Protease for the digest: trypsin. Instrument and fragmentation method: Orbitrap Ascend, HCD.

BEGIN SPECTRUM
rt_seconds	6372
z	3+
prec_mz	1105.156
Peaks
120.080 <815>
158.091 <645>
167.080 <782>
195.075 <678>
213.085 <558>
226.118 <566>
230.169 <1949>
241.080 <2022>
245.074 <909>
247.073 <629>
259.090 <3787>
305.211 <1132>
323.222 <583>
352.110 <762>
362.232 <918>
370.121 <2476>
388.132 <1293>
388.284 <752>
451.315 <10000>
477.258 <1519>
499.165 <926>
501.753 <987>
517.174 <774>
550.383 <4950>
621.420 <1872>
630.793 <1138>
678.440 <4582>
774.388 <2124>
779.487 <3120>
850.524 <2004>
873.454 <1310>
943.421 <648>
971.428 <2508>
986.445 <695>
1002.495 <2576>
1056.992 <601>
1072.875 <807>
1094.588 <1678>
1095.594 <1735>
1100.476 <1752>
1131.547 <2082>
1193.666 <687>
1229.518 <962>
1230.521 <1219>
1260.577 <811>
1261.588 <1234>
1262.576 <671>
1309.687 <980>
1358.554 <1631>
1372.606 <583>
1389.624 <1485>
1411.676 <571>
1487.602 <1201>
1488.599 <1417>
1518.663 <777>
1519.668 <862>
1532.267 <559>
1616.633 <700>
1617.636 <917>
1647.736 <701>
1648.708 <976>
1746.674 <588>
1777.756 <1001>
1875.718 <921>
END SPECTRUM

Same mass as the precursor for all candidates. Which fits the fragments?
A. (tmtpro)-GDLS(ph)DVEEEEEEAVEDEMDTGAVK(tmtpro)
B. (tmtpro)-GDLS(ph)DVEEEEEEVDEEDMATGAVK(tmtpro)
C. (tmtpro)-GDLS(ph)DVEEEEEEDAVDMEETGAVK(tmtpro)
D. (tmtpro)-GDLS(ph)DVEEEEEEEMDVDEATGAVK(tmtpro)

Select D ((tmtpro)-GDLS(ph)DVEEEEEEEMDVDEATGAVK(tmtpro)).

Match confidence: 0.99
Fragment matches: {"451.315": "y1", "550.383": "y2", "621.420": "y3", "678.440": "y4", "779.487": "y5", "850.524": "y6", "1094.588": "y8", "1193.666": "y9", "362.232": "b1", "477.258": "b2", "971.428": "b6", "1100.476": "b7", "1229.518": "b8", "1358.554": "b9", "1487.602": "b10", "1616.633": "b11", "774.388": "b5-H3PO4", "873.454": "b6-H3PO4", "1002.495": "b7-H3PO4", "1131.547": "b8-H3PO4", "1260.577": "b9-H3PO4", "1389.624": "b10-H3PO4", "1518.663": "b11-H3PO4", "241.080": "int(EE-H2O)", "245.074": "int(DE)", "247.073": "int(MD)", "259.090": "int(EE)", "370.121": "int(EEE-H2O)", "388.132": "int(EEE)", "517.174": "int(EEEE)", "305.211": "whole tag", "1095.594": "y8 isotope", "1230.521": "b8 isotope", "1261.588": "b9-H3PO4 isotope", "1488.599": "b10 isotope", "1519.668": "b11-H3PO4 isotope", "1617.636": "b11 isotope"}